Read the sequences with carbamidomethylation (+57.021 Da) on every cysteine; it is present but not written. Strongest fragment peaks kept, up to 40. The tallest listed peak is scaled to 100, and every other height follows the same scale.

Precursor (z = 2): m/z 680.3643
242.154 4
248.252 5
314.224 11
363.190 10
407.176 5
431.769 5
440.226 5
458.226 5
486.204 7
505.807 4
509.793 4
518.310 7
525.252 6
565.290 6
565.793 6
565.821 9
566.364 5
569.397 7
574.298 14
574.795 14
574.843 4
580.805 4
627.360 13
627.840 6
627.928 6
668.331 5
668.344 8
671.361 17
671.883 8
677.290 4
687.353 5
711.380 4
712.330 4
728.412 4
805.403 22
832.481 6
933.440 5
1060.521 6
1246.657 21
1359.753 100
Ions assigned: 363.190: y3 | 668.331: y6 | 805.403: y7 | 933.440: y8 | 574.298: y10²⁺ | 1246.657: y11 | 458.226: y8-H2O²⁺ | 565.290: y10-H2O²⁺ | 565.793: y10-NH3²⁺ | 832.481: b8-H2O | 671.361: p-H2O²⁺ | 574.795: y10²⁺ iso1
Proposed sequence: LVTLQHGTFDTK (prob. 90%)
Mods: none | Elemental formula: C61H98N16O19 | Monoisotopic mass: 1358.7194 Da | Bond coverage: 6 of 11 | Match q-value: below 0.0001 | Measured neutral mass: 1358.714 Da

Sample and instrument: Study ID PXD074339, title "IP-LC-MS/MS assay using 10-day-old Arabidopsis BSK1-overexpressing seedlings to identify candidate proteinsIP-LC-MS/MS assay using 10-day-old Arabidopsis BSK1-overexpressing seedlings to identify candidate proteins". The specimen is from Arabidopsis thaliana. Experimental condition: material: seedlings; time: 10 days; extract: anti-GFP immunoprecipitation. The protease used was trypsin. Run on timsTOF Pro, fragmented with CID.